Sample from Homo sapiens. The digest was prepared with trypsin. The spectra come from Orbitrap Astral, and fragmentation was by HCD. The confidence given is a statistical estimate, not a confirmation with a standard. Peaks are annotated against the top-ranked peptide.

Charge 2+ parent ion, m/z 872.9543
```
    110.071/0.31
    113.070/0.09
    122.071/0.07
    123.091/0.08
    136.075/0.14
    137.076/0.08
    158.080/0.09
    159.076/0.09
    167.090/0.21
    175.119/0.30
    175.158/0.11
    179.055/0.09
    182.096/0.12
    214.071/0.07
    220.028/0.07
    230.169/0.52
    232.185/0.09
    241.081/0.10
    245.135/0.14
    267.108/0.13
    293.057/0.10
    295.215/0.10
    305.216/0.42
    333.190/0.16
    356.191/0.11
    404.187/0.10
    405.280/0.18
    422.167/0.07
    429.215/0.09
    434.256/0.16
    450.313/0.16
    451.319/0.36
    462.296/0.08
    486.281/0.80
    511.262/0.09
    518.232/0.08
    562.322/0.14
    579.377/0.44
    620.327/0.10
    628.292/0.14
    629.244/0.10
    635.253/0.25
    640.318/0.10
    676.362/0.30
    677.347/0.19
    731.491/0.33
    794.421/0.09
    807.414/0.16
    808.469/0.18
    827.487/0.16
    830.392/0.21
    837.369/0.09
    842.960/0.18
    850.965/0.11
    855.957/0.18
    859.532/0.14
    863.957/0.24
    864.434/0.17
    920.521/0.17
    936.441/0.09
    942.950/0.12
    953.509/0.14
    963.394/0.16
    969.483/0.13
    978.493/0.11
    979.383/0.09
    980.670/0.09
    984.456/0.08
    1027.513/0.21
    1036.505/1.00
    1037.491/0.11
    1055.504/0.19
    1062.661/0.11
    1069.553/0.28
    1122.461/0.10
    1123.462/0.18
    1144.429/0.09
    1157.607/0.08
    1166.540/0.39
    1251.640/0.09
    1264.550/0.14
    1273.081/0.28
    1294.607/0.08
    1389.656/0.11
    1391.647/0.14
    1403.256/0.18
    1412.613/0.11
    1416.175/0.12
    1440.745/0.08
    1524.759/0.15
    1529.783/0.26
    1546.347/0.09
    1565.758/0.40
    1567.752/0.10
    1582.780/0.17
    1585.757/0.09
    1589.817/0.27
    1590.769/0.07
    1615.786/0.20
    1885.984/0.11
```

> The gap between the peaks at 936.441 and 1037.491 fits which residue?
For a gap of 101.050, the match is threonine (T), with residue mass 101.048.

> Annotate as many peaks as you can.
451.319 [y1 +K(+304.21)] | 579.377 [y2 +Q] | 1069.553 [y6] | 562.322 [b2 +(+304.21)-QE] | 676.362 [b3 +N] | 807.414 [b4 +M] | 936.441 [b5 +E] | 1037.491 [b6 +T] | 1166.540 [b7 +E] | 1294.607 [b8 +Q] | 405.280 [a1] | 863.957 [prec-H2O(2+)] | 864.434 [prec-NH3(2+)] | 305.216 [intact tag]

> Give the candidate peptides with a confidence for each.
(+304.21)-QENMETEQK(+304.21)
Conf.: 98%

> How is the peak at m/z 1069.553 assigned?
The m/z 1069.553 peak is y6, meaning the last 6 residues (METEQK), charge 1+.

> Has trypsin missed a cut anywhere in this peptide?
Missed sites: 0.

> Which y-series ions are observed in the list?
y1, y2 and y6.

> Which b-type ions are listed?
b2, b3, b4, b5, b6, b7 and b8.